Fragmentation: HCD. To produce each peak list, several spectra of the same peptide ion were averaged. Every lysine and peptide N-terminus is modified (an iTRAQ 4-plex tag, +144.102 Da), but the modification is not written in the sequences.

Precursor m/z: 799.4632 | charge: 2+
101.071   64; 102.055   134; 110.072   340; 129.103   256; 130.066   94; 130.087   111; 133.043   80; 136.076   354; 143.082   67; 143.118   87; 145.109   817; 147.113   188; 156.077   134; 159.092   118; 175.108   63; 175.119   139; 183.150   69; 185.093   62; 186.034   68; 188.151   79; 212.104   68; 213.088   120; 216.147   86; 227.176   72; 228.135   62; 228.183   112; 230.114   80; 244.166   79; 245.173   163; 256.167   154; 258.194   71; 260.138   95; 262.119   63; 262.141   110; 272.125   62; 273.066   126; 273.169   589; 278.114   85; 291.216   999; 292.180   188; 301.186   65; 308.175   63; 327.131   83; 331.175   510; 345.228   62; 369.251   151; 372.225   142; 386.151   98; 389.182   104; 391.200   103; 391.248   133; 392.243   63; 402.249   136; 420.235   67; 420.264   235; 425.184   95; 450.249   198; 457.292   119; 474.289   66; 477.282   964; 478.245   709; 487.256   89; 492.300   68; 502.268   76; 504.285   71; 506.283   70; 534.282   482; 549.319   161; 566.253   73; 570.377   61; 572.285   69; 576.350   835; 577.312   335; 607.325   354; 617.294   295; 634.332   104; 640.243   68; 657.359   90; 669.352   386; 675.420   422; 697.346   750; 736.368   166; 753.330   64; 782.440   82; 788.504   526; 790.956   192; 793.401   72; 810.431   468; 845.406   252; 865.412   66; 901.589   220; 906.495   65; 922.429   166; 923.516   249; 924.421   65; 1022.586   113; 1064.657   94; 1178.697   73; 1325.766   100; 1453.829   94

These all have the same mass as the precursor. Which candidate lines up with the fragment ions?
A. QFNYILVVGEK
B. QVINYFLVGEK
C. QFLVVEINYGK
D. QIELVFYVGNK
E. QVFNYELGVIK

Option A: QFNYILVVGEK.

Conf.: very high
Ion assignments: 291.216 -> y1; 420.264 -> y2; 477.282 -> y3; 576.350 -> y4; 675.420 -> y5; 788.504 -> y6; 901.589 -> y7; 1064.657 -> y8; 1325.766 -> y10; 273.169 -> b1; 420.235 -> b2; 534.282 -> b3; 697.346 -> b4; 810.431 -> b5; 923.516 -> b6; 1022.586 -> b7; 402.249 -> y2-H2O; 793.401 -> b5-NH3; 906.495 -> b6-NH3; 245.173 -> a1; 392.243 -> a2; 506.283 -> a3; 669.352 -> a4; 782.440 -> a5; 790.956 -> p-NH3++; 227.176 -> IL internal; 256.167 -> VVG internal; 262.119 -> FN internal; 278.114 -> NY internal; 369.251 -> LVVG internal; 391.200 -> NYI internal; 425.184 -> FNY internal; 504.285 -> NYIL internal; 101.071 -> imm Q; 102.055 -> imm E; 136.076 -> imm Y; 145.109 -> whole tag